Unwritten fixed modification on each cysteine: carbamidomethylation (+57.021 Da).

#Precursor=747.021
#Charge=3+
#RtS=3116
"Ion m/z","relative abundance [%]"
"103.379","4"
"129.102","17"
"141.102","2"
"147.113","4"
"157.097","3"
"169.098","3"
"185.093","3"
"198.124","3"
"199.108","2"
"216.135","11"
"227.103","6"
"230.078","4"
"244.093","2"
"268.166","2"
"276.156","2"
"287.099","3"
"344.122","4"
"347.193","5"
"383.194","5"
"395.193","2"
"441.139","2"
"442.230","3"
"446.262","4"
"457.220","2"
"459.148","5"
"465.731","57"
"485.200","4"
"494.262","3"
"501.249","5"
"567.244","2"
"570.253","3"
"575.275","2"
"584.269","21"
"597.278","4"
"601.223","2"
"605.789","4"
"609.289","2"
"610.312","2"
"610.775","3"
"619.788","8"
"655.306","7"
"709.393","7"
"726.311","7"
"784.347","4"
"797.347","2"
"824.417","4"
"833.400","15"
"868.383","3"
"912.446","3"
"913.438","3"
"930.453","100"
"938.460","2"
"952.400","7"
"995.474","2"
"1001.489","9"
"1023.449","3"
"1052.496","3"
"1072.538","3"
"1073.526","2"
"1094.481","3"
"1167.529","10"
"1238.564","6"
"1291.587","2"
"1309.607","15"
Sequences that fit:
  SKPEPAVN(+0.98)GGGGDAAPSGNEVAEK, probability 0.99
Mods: deamidation on N8
Molecular formula: C92H147N27O38
Matched intensity: 84%
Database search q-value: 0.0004
Source protein: Nuclear autoantigenic sperm protein (NASP, A0A8V1A5R8)
Location: 677-700
Organism: Gallus gallus
Matched peaks:
129.102,y1-18
141.102,internal-PA-28
147.113,y1
157.097,b3^2
169.098,internal-PA
185.093,internal-PS
198.124,b2-18
199.108,b2-17
216.135,b2
227.103,internal-PE
230.078,internal-N(+0.98)GG
244.093,internal-NE
268.166,internal-PAV
276.156,y2
287.099,internal-N(+0.98)GGG
347.193,y3
383.194,internal-PAVN(+0.98)
395.193,internal-PEPA
442.230,b4
446.262,y4
457.220,y9-17^2
465.731,y9^2
485.200,internal-PSGNE
494.262,internal-PEPAV
501.249,y10^2
584.269,b13^2
609.289,internal-PEPAVN(+0.98)
619.788,b14^2
655.306,b15^2
709.393,b7
824.417,b8
833.400,y8
912.446,y9-18
930.453,y9
938.460,b10
995.474,b11
1001.489,y10
1052.496,b12
1072.538,y11
1167.529,b13
1238.564,b14
1291.587,b15-18
1309.607,b15

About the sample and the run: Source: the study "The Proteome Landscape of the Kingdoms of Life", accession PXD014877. Recorded for this sample: organism: Gallus gallus; fraction: high-pH fraction 7. The digest was prepared with trypsin. Precursors were fragmented using HCD; instrument: Q Exactive.